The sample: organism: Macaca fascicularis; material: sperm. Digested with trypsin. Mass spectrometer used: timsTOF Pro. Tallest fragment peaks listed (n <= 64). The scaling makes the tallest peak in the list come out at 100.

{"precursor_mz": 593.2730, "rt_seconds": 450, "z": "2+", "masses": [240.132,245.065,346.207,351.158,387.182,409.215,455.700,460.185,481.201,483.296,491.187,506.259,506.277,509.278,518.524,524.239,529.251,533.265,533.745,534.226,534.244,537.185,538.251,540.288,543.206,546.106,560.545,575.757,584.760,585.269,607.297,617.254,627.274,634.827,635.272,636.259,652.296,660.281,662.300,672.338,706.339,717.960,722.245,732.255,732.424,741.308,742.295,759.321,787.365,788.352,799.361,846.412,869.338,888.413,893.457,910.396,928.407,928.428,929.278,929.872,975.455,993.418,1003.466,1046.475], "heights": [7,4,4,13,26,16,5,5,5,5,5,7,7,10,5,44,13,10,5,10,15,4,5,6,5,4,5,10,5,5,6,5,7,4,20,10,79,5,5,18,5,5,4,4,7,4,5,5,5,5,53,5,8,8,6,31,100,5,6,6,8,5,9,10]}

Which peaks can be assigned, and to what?
240.132  b2-H2O
387.182  b3
409.215  y3
455.700  y7-H2O^2
524.239  y4
533.265  internal KEFQ
534.244  b4
584.760  prec-NH3^2
635.272  y5-NH3
652.296  y5
662.300  b5
759.321  b6-H2O
799.361  y6
910.396  y7-H2O
928.407  y7
993.418  b8-H2O

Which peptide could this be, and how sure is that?
- EKEFQDYAR, secure, 99%